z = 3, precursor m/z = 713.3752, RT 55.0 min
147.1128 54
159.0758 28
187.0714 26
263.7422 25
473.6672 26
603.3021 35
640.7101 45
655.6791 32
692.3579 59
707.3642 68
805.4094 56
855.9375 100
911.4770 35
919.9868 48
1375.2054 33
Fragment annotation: [(147.1128, "y1 +K"), (692.3579, "y7"), (855.9375, "y16++"), (919.9868, "y17++ +K"), (187.0714, "b2 +DA"), (805.4094, "b7"), (911.4770, "y17-NH3++"), (159.0758, "a2"), (707.3642, "prec-H2O+++")]
Peptide: DALKTEFKANAEKTSGSNVK - probable
Modified residues: none
Chemical formula: C91H152N26O33
Monoisotopic mass: 2137.1015 Da
Backbone bonds with an ion: 6 of 19
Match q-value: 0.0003
Protein: ATP synthase F(1) complex subunit epsilon, mitochondrial (ATP5F1E, P56381)
Precursor neutral mass: 2137.104 Da
Residues the ladder does not order: D1-A2, T5-F7, K8-K13, T14-V19

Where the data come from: Species in the dataset: Homo sapiens and Mus musculus. Digestion protease: trypsin. The spectra were recorded on Q Exactive.